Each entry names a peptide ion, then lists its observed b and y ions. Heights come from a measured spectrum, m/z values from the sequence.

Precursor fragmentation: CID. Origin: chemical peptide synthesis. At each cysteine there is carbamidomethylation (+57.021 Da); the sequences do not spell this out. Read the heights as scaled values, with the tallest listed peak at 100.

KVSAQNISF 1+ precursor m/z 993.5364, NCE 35
315.203,2 b3
366.202,1 y3
386.240,3 b4
480.245,4 y4
514.298,46 b5
608.304,4 y5
628.341,10 b6
679.341,5 y6
741.425,100 b7
766.373,4 y7
828.457,44 b8
865.441,3 y8

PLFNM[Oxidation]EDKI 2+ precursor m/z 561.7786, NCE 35
211.144,28 b2
260.197,16 y2
358.213,16 b3
375.224,19 y3
456.710,3 y7++
472.255,10 b4
496.231,22 b8++
504.266,9 y4
513.252,5 y8++
619.291,10 b5
651.302,7 y5
748.333,34 b6
765.345,29 y6
863.360,75 b7
912.413,100 y7
991.455,27 b8
1025.497,15 y8

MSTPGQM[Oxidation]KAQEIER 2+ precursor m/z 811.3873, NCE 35
417.180,4 b4
546.288,3 y4
574.790,2 y9++
603.301,3 y10++
651.827,100 y11++
674.347,5 y5
702.351,20 y12++
724.331,1 b13++
745.384,16 y6
749.296,3 b7
873.479,5 y7
948.428,1 b9
1020.514,5 y8
1076.486,2 b10
1148.573,1 y9
1205.529,5 b11
1302.647,7 y11
1447.656,2 b13

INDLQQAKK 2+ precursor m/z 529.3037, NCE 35
228.134,29 b2
275.208,16 y2
343.161,50 b3
346.245,18 y3
358.227,16 y6++
415.740,29 y7++
456.245,29 b4
472.762,100 y8++
474.303,16 y4
584.304,16 b5
602.362,24 y5
712.362,21 b6
715.446,47 y6
783.400,24 b7
830.473,97 y7
911.495,21 b8
944.516,21 y8

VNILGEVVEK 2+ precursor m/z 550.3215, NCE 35
214.119,28 b2
276.155,6 y2
327.203,32 b3
375.224,9 y3
440.287,23 b4
443.766,5 y8++
474.292,6 y4
497.308,3 b5
500.787,3 y9++
603.335,7 y5
626.351,3 b6
660.356,100 y6
725.419,8 b7
773.440,70 y7
824.488,7 b8
886.524,40 y8
953.530,8 b9
1000.567,4 y9

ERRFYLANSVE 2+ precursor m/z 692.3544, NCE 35
247.129,1 y2
286.151,1 b2
433.238,1 b6++
442.252,2 b3
468.756,3 b7++
525.778,7 b8++
569.294,16 b9++
589.320,3 b4
618.828,20 b10++
627.833,100 y10++
795.388,1 y7
1098.558,4 y9

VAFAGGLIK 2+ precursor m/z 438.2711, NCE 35
147.113,2 y1
171.113,22 b2
260.197,1 y2
318.181,9 b3
353.218,26 y7++
389.218,11 b4
430.302,4 y4
487.324,19 y5
558.361,20 y6
616.345,2 b7
705.429,100 y7
729.429,4 b8
776.466,8 y8

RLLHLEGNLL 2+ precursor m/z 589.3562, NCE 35
245.186,2 y2
270.192,1 b2
381.735,2 b6++
383.277,6 b3
398.222,1 y7++
410.245,2 b7++
467.267,71 b8++
511.306,1 y9++
520.335,9 b4
523.809,100 b9++
545.293,4 y5
633.419,11 b5
658.377,4 y6
762.462,9 b6
795.436,4 y7
819.484,2 b7
933.526,5 b8

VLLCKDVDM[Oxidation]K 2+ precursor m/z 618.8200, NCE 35
213.160,19 b2
294.148,55 y2
326.244,4 b3
409.175,9 y3
456.202,6 y7++
472.250,4 b8++
486.274,8 b4
508.244,18 y4
512.744,66 y8++
545.767,1 b9++
569.286,23 y9++
729.396,26 b6
751.365,14 y6
828.465,9 b7
911.396,22 y7
943.492,100 b8
1024.480,32 y8
1090.527,8 b9

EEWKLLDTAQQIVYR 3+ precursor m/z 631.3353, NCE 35
219.129,2 y3++
259.092,3 b2
338.182,59 y2
339.700,7 y5++
403.730,15 y6++
437.251,100 y3
439.248,13 y7++
445.172,6 b3
457.735,4 b7++
489.772,12 y8++
508.258,7 b8++
543.777,26 b9++
547.285,30 y9++
550.335,54 y4
573.267,2 b4
603.828,23 y10++
607.806,19 b10++
660.370,6 y11++
671.836,50 b11++
678.393,54 y5
686.351,5 b5
724.417,8 y12++
728.378,56 b12++
777.912,13 b13++
799.435,11 b6
806.452,51 y6
817.457,18 y13++
859.443,7 b14++
877.489,5 y7
881.978,2 y14++
914.462,10 b7
978.537,14 y8
1015.509,3 b8
1086.547,8 b9
1093.564,8 y9
1214.605,3 b10

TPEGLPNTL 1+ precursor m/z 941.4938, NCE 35
347.193,1 y3
385.172,5 b4
444.245,100 y4
498.256,55 b5
557.329,6 y5
595.309,4 b6
614.351,7 y6
709.352,9 b7
743.393,6 y7
810.399,20 b8
840.446,7 y8

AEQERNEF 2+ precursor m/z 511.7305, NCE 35
166.086,30 y1
201.087,23 b2
295.129,3 y2
329.146,14 b3
364.670,5 b6++
409.172,7 y3
411.691,64 y6++
429.191,100 b7++
458.188,10 b4
476.212,8 y7++
565.273,18 y4
614.289,15 b5
694.315,27 y5
728.332,15 b6
822.374,49 y6
857.375,70 b7

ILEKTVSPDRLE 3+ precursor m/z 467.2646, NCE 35
227.175,15 b2
315.166,35 y5++
356.218,2 b3
358.682,16 y6++
386.234,13 b7++
417.246,2 y3
458.740,2 y8++
522.788,4 y9++
532.273,4 y4
570.325,1 b10++
585.361,2 b5
587.309,100 y10++
626.867,4 b11++
629.325,34 y5
643.851,31 y11++
684.429,5 b6
716.357,5 y6
771.461,11 b7
916.473,1 y8

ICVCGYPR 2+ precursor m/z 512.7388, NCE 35
175.119,2 y1
246.632,5 y4++
272.172,21 y2
274.122,38 b2
373.190,16 b3
376.181,3 y6++
435.235,5 y3
456.197,26 y7++
492.257,18 y4
533.221,3 b4
590.242,2 b5
652.287,52 y5
751.356,100 y6
753.306,14 b6
911.386,9 y7